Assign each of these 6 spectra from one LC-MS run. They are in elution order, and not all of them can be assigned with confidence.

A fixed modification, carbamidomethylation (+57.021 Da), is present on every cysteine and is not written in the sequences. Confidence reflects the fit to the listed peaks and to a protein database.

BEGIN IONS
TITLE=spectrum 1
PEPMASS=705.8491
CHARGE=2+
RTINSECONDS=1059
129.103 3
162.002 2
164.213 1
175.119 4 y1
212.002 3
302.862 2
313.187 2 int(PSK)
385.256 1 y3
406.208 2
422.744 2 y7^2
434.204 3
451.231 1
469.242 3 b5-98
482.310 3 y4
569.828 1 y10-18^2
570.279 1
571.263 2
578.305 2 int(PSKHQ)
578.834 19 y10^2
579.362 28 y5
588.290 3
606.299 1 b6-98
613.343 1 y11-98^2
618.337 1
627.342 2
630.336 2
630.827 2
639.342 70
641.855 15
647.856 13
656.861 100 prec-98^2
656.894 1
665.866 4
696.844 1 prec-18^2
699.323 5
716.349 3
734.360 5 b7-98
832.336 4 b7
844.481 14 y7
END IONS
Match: SS(ph)PSKHQPPPIR, 0.90 / SSPS(ph)KHQPPPIR, 0.05
The doubt is over which residue is modified.
Taxon: Homo sapiens
Order taken from the database: S1-S2, P3-K5, H6-Q7, P10-I11

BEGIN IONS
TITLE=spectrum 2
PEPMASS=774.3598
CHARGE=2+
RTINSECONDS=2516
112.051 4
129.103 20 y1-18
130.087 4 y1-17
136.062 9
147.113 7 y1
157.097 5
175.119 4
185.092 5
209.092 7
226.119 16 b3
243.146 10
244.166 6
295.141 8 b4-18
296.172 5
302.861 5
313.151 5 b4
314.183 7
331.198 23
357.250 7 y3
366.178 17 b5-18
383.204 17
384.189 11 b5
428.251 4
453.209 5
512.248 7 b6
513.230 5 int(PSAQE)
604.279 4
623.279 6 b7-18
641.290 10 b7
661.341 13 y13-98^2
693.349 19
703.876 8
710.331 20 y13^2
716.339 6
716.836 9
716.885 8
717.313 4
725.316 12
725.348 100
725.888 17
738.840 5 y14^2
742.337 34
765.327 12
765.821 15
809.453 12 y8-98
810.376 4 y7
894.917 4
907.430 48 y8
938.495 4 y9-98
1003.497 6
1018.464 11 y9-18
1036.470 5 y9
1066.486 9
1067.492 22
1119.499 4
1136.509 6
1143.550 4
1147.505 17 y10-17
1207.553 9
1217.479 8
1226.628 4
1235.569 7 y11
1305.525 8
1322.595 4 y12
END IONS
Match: AGPSAQEPGSQT(ph)PLK, 0.80 / AGPSAQEPGS(ph)QTPLK, 0.20
The doubt is over which residue is modified.
Taxon: Homo sapiens

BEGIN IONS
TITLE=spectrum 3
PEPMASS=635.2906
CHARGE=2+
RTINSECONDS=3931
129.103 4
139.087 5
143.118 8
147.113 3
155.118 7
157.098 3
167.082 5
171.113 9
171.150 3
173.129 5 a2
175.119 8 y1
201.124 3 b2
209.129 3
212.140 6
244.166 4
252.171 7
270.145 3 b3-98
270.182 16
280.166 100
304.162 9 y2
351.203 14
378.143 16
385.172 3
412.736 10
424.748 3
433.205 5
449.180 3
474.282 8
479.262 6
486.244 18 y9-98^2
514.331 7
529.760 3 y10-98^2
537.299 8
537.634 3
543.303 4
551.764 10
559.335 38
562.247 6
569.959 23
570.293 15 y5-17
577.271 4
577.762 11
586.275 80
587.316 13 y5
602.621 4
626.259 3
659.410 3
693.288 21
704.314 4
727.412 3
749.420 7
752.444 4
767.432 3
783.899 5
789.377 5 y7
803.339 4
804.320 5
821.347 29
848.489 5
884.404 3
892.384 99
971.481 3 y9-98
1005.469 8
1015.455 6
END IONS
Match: LSS(ph)LSDPVSER, 0.90
Taxon: Homo sapiens
Order taken from the database: L1-S2, S3-L4, S5-D6, P7-S9

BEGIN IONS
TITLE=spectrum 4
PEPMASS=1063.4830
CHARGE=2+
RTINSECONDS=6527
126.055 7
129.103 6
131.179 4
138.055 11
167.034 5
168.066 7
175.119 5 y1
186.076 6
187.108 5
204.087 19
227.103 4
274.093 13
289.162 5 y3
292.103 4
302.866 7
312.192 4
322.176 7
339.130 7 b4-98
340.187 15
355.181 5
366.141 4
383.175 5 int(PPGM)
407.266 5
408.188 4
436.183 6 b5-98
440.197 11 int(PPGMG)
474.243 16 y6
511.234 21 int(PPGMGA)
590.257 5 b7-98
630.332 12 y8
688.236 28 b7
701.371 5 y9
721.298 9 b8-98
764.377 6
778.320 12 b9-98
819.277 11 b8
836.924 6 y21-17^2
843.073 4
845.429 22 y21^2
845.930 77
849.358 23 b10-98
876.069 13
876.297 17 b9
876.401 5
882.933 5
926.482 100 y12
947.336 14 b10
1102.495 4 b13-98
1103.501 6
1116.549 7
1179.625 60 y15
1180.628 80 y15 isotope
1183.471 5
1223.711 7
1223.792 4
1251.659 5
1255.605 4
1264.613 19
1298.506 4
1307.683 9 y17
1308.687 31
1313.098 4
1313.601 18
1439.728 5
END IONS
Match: (pyro)-QSGT(ph)PPGMGAPGVPGAAGVGGAGGR, 0.90 / (pyro)-QS(ph)GTPPGMGAPGVPGAAGVGGAGGR, 0.05
The doubt is over which residue is modified.
Taxon: Homo sapiens
Order taken from the database: Q1-T4, P5-G7, P11-V13, P14-A16, G18-V19, G20-A22

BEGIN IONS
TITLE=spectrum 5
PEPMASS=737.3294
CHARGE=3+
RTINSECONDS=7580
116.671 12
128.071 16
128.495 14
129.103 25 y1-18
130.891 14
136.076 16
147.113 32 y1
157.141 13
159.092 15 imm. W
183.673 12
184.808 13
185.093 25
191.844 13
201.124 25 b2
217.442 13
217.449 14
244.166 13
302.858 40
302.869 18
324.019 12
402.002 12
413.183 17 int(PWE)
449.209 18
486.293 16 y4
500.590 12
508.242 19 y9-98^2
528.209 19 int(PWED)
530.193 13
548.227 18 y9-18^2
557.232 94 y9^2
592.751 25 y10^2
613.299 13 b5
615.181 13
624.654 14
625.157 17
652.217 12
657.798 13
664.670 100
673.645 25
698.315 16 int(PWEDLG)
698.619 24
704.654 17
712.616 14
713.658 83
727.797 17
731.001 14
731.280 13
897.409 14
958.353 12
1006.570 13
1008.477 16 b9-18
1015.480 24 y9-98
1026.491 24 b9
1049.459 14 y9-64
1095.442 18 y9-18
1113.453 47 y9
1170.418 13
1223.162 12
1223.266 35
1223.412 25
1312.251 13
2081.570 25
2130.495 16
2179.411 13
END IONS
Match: LSPWEDLGQAPTM(ox)DS(ph)PLEK, 0.85 / another sequence or form, 0.15
Taxon: Homo sapiens
Order taken from the database: L1-S2, P3-E5, D6-Q9, P11-S15, P16-E18

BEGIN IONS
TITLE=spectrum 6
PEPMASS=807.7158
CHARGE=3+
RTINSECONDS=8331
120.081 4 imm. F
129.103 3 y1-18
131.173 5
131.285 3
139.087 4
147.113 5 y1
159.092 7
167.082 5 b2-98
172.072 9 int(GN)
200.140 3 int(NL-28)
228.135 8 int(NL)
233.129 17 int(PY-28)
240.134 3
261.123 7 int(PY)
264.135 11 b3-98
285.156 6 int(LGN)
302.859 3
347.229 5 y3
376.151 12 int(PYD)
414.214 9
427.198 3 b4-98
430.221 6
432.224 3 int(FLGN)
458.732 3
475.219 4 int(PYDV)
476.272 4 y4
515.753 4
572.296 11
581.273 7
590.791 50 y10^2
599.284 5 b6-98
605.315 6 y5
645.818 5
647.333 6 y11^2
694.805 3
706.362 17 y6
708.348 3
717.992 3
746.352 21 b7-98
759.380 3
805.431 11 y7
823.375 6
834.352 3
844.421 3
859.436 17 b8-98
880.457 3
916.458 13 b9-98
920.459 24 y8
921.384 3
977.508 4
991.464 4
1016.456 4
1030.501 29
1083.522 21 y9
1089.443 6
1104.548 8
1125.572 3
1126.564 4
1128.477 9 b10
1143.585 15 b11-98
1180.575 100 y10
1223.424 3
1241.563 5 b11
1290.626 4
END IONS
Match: S(ph)PPYTAFLGNLPYDVTEESIK, 0.95 / SPPYT(ph)AFLGNLPYDVTEESIK, 0.05
The doubt is over which residue is modified.
Taxon: Homo sapiens
Order taken from the database: S1-N10, S19-I20

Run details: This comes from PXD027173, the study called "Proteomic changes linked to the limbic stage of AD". The sample was taken from Homo sapiens. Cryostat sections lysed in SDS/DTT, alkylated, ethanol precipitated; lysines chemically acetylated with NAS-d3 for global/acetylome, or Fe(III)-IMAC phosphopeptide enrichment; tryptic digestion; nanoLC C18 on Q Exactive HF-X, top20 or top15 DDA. Experimental condition: material: brain tissue, entorhinal cortex; clinical group: Alzheimer's disease (Braak stage III-IV); extract: Fe(III)-IMAC phosphopeptide enrichment. Proteolysis was carried out with trypsin. Peptide fragmentation: HCD.